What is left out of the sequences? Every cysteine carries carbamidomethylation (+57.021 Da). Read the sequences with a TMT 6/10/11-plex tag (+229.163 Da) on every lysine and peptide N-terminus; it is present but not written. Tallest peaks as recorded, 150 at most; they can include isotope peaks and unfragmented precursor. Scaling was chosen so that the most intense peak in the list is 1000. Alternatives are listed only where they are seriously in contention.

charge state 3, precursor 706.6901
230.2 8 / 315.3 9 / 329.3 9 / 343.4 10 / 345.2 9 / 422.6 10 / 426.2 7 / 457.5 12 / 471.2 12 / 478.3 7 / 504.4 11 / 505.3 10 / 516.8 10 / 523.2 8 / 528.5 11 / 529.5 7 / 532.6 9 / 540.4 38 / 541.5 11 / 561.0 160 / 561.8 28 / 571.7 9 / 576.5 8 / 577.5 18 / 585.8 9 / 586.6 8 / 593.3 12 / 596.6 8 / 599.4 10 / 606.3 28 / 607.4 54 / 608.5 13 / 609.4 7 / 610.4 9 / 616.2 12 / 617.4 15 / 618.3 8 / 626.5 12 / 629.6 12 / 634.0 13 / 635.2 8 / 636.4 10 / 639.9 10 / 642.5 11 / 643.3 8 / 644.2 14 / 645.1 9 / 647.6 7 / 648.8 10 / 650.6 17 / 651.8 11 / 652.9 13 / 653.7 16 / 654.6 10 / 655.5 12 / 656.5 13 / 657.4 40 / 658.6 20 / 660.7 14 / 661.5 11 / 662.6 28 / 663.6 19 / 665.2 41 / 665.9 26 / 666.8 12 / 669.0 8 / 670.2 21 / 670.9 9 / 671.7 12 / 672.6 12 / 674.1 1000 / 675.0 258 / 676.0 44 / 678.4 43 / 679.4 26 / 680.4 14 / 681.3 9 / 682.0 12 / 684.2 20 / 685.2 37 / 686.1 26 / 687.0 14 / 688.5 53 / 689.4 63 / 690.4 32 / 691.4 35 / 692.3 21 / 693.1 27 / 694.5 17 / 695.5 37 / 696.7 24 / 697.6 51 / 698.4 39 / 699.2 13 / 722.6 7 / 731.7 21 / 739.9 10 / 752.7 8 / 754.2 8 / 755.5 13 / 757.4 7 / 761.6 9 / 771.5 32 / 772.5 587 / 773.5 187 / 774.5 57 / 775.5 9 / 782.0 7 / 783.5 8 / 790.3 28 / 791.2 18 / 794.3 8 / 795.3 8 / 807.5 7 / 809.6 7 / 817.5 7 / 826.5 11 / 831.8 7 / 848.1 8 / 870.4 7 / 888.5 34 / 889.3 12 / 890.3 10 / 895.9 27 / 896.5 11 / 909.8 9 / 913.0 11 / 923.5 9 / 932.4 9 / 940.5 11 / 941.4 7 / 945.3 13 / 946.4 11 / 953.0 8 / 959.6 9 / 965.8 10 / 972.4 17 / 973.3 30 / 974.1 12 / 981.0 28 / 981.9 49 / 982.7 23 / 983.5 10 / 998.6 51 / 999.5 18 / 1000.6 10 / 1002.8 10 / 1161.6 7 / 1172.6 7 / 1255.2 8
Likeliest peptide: INAEDPEYNFRPNPGR - 99%
Calculated monoisotopic mass: 2117.0493 Da | Intensity explained: 48% | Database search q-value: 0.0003 | Source protein: Biotin carboxylase (accC, Q54755) | Position in protein: 340-355 | Observed mass: 2117.048 Da
Peak assignments:
ion	m/z
y5+	540.4
y5+ M+1	541.5
y9++	561.0
b4+	657.4
b4+ M+1	658.6
y11++	674.1
y6-H2O+	678.4
y12++	731.7
b5+	772.5
b5+ M+1	773.5
y15++	888.5
b7+	998.6
b7+ M+1	999.5

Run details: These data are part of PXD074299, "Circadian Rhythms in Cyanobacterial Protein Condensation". Biological source: Synechococcus elongatus PCC 7942 = FACHB-805. The sample: strain: PCC 7942; time: dawn; extract: insoluble pellet fraction. The digesting enzyme was trypsin. MS instrument: Orbitrap Fusion Lumos | fragmentation: CID. Fragment m/z values are accurate only to about 0.5.